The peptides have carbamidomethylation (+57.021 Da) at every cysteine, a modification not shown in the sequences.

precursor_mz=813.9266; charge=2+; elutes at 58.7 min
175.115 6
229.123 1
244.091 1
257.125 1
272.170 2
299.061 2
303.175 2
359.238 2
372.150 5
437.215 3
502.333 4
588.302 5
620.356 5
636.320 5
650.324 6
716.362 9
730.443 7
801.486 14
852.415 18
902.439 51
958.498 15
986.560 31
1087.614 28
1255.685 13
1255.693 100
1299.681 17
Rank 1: AGGADPATNAALDTLLR
How sure: good, 90%
PTMs: none; Mass error: +0.8 ppm; Matched intensity: 55%; Cleavages seen: 7 of 16; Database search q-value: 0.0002; Protein match: Transcriptional regulatory protein (CHLRE_02g097550v5, A0A2K3E242); Residues: 85-101; Species: Chlamydomonas reinhardtii; Observed mass: 1625.839 Da; Stretches of unproven order: A1-A4, P6-A7, N9-A10, L12-D13, T14-R17
Assigned peaks: {"y4+": 502.333, "y6+ +LD": 730.443, "y7+ +A": 801.486, "y9+ +NA": 986.560, "y10+ +T": 1087.614, "y12+ +PA": 1255.693, "b4+": 257.125, "b5+ +D": 372.150, "internal GAD": 244.091}

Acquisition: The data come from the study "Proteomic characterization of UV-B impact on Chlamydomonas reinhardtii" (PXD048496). Sample species: Chlamydomonas reinhardtii. Recorded for this sample: material: cells, membrane-enriched pellet; treatment: UV-B; time: 16 h; medium: High Salt Medium. Proteolysis: trypsin. Acquisition instrument: Q Exactive HF.